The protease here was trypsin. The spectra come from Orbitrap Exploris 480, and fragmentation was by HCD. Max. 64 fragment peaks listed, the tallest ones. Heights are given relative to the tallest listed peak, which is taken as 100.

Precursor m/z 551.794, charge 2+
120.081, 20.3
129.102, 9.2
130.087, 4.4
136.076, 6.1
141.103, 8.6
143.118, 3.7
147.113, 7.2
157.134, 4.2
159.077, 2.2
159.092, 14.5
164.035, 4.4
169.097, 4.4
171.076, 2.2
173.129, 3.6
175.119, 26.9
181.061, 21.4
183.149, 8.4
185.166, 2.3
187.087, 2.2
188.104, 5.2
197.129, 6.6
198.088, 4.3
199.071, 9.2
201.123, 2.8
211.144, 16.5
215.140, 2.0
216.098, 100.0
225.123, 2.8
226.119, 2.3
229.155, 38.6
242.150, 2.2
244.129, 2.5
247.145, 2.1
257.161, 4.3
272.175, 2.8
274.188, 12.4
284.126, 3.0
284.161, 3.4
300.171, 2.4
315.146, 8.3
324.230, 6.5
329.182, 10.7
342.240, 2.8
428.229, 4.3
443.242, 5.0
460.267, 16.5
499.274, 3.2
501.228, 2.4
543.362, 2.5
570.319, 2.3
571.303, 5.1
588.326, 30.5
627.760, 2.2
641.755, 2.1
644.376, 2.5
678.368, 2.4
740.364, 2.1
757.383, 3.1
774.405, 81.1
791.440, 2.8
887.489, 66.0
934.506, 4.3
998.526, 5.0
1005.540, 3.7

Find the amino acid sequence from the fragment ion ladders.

Charge 2+ and m/z 551.794 put the neutral mass of the precursor at 1101.573 Da.

y series, read from the C-terminus, beginning at water plus a proton (19.018):
y1 175.119: +156.101 = R
y2 274.188: +99.069 = V
y3 460.267: +186.079 = W
y4 588.326: +128.059 = Q
y5 774.405: +186.079 = W
y6 887.489: +113.084 = L/I
Between the last y ion and the whole peptide (MH+): 215.09 = a gap (could be N + T, or Q + S, in either order)

Stepping through the b ions from the N-terminus, beginning from a proton (1.007):
b2 216.098: +215.091 = a gap (could be N + T, or Q + S, in either order)
b3 329.182: +113.084 = L/I

That gives <gap 215.091>LWQWVR; these steps do not settle the rest. L is written for L/I.

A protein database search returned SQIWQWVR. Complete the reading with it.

215.091: SQ, 215.091 by calculation
The whole peptide comes to 1101.572 Da, against 1101.573 measured.

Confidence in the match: secure, 99%
Assigned peaks:
175.119,y1
274.188,y2
460.267,y3
588.326,y4
774.405,y5
887.489,y6
216.098,b2
329.182,b3
257.161,y2-NH3
443.242,y3-NH3
570.319,y4-H2O
571.303,y4-NH3
757.383,y5-NH3
998.526,y7-NH3
198.088,b2-H2O
199.071,b2-NH3
188.104,a2
242.150,internal QI
272.175,internal IW-CO
300.171,internal IW
315.146,internal WQ
428.229,internal QIW
501.228,internal WQW
159.092,imm. W